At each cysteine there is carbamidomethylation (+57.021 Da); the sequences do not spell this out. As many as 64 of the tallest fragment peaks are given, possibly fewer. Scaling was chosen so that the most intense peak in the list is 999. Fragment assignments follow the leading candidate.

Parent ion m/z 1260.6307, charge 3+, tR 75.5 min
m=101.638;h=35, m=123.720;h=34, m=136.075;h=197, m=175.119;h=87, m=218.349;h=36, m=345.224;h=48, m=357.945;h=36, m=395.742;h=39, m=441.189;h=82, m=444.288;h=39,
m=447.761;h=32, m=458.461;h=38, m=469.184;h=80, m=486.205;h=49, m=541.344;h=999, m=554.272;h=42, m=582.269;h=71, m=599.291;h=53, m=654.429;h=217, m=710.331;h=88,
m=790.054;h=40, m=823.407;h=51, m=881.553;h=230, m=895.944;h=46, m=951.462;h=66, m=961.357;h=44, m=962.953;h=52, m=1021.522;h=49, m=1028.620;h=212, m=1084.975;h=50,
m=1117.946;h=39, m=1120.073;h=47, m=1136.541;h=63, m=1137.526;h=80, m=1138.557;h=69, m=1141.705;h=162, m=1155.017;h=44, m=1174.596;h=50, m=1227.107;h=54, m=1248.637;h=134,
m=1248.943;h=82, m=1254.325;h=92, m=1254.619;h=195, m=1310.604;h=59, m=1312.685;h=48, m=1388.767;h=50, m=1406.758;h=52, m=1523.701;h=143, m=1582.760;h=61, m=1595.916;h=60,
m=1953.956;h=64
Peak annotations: 175.119: y1 +R, 345.224: y3 +GL, 444.288: y4 +V, 541.344: y5 +P, 654.429: y6 +I, 881.553: y8 +NL, 1028.620: y9 +F, 1141.705: y10 +L, 1120.073: y20++, 486.205: b4, 599.291: b5 +L, 469.184: b4-NH3, 582.269: b5-NH3, 710.331: b6-NH3, 823.407: b7-NH3, 951.462: b8-NH3, 1021.522: b9-H2O, 1136.541: b10-H2O, 1137.526: b10-NH3, 1523.701: b14-NH3, 962.953: b18-NH3++, 1084.975: b20-NH3++, 1310.604: b24-H2O++, 1254.619: prec-NH3+++, 136.075: Imm-Y
Putative peptide: QGYHLQLQADGTIDGTKDEDSTYTLFNLIPVGLR picked at isotope +1
Estimated confidence: highly likely, 90%
Close rivals: none close
Modifications: none | Molecular formula: C167H260N44O56 | Matched intensity: 71% | Cleavages seen: 11 of 33 | Taxon: Homo sapiens | Residues whose order the peaks leave open: Q1-H4, Q6-D14, G15-T24, N27-L28, G32-L33

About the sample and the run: Species of origin: Homo sapiens. The sample: material: cell lysate; method: SILAC, Q Exactive; silac pair: MCF-10A vs MCF-7. The sample was digested using trypsin. Method used for fragmentation: HCD.